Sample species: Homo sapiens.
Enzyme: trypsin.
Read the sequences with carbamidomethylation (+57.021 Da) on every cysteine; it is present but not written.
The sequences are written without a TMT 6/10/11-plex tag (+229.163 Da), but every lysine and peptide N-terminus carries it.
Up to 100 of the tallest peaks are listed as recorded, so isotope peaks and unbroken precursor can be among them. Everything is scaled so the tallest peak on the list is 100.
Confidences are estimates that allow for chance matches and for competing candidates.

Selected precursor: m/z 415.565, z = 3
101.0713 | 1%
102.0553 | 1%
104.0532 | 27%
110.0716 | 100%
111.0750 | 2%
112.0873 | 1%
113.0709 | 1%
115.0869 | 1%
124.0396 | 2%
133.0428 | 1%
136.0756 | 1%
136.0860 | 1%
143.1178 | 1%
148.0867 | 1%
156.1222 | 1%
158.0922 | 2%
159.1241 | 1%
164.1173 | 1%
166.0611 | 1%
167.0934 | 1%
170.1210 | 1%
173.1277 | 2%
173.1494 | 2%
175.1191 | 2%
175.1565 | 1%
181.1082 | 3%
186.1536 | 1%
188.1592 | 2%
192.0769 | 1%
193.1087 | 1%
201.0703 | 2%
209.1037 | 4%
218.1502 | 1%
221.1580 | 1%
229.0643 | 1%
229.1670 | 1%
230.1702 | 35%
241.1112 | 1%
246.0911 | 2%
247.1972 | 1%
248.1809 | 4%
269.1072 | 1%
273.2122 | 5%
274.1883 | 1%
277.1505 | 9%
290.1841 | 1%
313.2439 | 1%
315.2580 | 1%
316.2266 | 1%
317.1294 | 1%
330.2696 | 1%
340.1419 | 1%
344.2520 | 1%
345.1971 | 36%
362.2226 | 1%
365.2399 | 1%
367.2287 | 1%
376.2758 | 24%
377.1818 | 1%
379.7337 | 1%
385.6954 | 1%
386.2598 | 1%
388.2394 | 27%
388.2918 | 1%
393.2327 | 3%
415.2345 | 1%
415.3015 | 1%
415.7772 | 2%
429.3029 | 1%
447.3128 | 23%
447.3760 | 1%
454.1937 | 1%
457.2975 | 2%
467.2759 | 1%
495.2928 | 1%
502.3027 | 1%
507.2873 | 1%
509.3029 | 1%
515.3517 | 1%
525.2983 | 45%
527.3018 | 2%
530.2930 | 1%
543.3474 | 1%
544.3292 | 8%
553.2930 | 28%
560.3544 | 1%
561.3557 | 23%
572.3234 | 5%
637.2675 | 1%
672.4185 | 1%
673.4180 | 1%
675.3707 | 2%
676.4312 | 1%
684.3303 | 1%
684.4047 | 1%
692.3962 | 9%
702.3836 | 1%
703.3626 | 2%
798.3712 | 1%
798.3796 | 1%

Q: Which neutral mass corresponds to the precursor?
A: 1243.673 Da. Working: subtract the proton mass 1.00728 from the m/z, then multiply by 3.

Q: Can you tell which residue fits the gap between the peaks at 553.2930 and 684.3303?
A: The spacing of 131.0373 matches methionine (M), whose residue mass is 131.0405.

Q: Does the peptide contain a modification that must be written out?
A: Negative.

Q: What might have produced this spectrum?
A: DAHMNAK, probability 0.98

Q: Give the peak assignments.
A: immonium H 110.0716; a3+ 525.2983; b1+ 345.1971; tag ion 230.1702; b3+ 553.2930; a2+ 388.2394; immonium M 104.0532; y1+ 376.2758; y2+ 447.3128; y3+ 561.3557; b3++ 277.1505; y4+ 692.3962; y3-NH3+ 544.3292; int. AH 209.1037; int. AH-CO 181.1082; y4-NH3+ 675.3707; int. MN 246.0911; immonium H 13C 111.0750; y2-H2O+ 429.3029; int. HM 269.1072; b4+ 684.3303; b5+ 798.3796; int. MNA 317.1294; y3-H2O+ 543.3474; int. HM-CO 241.1112; int. AHM 340.1419

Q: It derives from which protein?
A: 5'-AMP-activated protein kinase catalytic subunit alpha-2 (PRKAA2, P54646), residues 148 to 154; the same sequence is also encoded elsewhere (other genes: 1).